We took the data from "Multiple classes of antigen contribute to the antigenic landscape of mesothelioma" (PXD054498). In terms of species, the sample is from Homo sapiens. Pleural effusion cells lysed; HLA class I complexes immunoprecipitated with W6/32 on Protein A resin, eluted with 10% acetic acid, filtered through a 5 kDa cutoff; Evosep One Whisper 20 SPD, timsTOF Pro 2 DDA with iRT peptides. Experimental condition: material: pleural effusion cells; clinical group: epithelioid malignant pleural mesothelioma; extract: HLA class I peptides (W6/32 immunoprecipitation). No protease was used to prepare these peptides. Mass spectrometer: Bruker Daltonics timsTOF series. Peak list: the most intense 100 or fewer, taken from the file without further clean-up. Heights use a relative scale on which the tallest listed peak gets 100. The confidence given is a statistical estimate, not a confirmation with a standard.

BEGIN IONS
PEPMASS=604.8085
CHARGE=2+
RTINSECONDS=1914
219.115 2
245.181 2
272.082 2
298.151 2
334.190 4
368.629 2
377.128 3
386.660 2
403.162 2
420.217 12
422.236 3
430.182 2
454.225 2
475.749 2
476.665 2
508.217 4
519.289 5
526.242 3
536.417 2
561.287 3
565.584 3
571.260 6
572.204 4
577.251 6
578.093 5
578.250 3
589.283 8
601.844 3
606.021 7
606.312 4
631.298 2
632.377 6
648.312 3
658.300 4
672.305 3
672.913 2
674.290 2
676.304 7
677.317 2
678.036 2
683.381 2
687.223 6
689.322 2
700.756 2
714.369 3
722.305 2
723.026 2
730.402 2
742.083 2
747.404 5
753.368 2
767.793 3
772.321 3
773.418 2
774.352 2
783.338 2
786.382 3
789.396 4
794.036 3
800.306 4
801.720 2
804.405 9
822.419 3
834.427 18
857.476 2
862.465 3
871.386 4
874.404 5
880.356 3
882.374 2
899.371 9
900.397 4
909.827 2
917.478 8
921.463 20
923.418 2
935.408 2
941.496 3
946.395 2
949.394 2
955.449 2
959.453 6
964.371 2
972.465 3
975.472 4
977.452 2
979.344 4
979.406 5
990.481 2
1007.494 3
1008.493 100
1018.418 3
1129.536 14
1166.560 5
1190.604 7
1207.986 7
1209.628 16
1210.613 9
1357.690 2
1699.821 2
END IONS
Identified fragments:
420.217,y(3) +SKW
519.289,y(4) +V
632.377,y(5) +L
747.404,y(6) +D
834.427,y(7) +S
921.463,y(8) +S
1008.493,y(9) +S
561.287,y(10)++ +I
577.251,b(6)
789.396,b(8) +LV
990.481,y(9)-H2O
672.305,b(7)-H2O
377.128,int. SSSD
578.250,b(6) isotope
Best candidate: SISSSDLVSKW [firm]
Molecular formula: C53H85N13O19
Precursor mass error: -5.0 ppm
Matched intensity: 38%
Bond coverage: 8 of 10
Protein match: Vacuolar protein sorting-associated protein 4B (VPS4B, O75351)
Location: 198-208
Measured neutral mass: 1207.602 Da
Order taken from the database: S9-W11